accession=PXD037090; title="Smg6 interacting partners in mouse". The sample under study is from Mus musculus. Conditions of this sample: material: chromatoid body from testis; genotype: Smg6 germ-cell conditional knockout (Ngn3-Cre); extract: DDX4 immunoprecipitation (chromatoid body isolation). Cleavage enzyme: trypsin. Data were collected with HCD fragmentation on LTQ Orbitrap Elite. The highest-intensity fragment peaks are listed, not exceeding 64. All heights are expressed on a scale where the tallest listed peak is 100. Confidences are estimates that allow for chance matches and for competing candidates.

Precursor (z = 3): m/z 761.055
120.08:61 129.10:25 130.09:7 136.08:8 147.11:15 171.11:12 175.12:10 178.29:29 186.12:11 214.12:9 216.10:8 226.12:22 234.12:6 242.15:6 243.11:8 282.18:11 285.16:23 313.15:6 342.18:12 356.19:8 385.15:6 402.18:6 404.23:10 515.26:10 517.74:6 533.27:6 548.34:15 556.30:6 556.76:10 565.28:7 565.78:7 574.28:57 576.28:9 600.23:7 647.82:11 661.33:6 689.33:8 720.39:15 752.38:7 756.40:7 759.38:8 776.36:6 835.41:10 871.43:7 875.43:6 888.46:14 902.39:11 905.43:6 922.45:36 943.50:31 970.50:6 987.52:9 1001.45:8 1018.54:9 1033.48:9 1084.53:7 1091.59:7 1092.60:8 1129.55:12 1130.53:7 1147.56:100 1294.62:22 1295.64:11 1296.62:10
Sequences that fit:
* IGNFTIQNVFPQSDGDSSKVK 0.99
Modified residues: none | Monoisotopic mass: 2280.1386 Da | Matched intensity: 71% | Backbone bonds with an ion: 12 of 20 | Protein match: Heat shock 70 kDa protein 4L (Hspa4l, P48722) | Protein positions: 459-479 | Measured neutral mass: 2280.143 Da | Order not fixed by the main ion series: F4-T5, I6-N8, P11-Q12, G15-D16, S17-V20
What each peak is: 120.08 -> imm F, 129.10 -> y1-H2O, 130.09 -> y1-NH3, 147.11 -> y1, 171.11 -> b2, 186.12 -> NV-CO internal, 214.12 -> NV internal, 216.10 -> QS internal, 226.12 -> PQ internal, 242.15 -> IQ internal, 243.11 -> QN internal, 285.16 -> b3, 313.15 -> PQS internal, 342.18 -> QNV internal, 356.19 -> IQN internal, 515.26 -> b5-H2O, 533.27 -> b5, 548.34 -> y5, 565.28 -> y11-H2O(2+), 565.78 -> y11-H2O(2+) M+1, 574.28 -> y11(2+), 600.23 -> PQSDGD internal, 647.82 -> y12(2+), 720.39 -> y7, 756.40 -> b7-H2O, 835.41 -> y8, 871.43 -> b8-NH3, 888.46 -> b8, 905.43 -> y9-NH3, 922.45 -> y9, 970.50 -> b9-NH3, 987.52 -> b9, 1033.48 -> y10-NH3, 1084.53 -> y20(2+), 1129.55 -> y11-H2O, 1130.53 -> y11-NH3, 1147.56 -> y11, 1294.62 -> y12